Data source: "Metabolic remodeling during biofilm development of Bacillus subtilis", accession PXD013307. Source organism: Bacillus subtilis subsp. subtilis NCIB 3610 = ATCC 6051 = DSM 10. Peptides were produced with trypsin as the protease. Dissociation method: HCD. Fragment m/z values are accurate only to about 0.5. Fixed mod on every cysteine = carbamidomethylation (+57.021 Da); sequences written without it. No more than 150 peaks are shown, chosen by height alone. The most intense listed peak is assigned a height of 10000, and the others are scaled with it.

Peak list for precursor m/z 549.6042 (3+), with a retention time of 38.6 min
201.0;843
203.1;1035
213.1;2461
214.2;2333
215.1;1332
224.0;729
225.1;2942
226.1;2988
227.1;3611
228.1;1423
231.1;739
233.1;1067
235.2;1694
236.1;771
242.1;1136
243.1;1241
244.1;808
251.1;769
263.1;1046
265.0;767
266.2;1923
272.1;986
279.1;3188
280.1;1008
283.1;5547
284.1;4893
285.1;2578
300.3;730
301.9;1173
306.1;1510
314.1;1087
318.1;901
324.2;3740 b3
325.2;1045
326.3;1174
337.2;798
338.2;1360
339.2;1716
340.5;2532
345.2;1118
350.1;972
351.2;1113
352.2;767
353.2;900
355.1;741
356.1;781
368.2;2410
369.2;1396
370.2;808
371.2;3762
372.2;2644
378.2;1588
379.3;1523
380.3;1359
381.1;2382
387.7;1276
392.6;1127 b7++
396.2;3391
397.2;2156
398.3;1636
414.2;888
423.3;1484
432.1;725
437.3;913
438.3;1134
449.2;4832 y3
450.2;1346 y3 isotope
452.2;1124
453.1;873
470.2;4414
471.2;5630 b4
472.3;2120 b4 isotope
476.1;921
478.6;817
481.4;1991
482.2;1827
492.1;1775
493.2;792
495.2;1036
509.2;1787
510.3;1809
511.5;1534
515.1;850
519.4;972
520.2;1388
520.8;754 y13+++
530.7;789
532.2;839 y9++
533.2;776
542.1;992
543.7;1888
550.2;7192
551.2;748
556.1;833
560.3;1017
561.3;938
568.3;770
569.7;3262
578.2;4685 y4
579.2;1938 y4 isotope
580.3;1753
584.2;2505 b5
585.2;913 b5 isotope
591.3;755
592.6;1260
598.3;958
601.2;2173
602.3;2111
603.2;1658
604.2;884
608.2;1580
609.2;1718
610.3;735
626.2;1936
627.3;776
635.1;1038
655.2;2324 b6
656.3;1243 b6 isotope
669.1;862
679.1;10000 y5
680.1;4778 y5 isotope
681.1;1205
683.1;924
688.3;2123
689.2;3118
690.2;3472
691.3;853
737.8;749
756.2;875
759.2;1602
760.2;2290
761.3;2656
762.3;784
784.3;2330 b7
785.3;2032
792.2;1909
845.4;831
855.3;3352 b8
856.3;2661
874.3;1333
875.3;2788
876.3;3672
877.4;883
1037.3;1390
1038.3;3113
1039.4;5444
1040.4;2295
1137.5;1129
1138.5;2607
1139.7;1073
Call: SVHFIAEALTENCR (firm)
Modifications: only the fixed ones; Precursor mass error: +1.5 ppm; Bond coverage: 10 of 13; Protein: Cyclo(L-leucyl-L-leucyl) synthase (yvmC, O34351); Protein positions: 10-23; Taxon: Bacillus subtilis; Observed mass: 1645.791 Da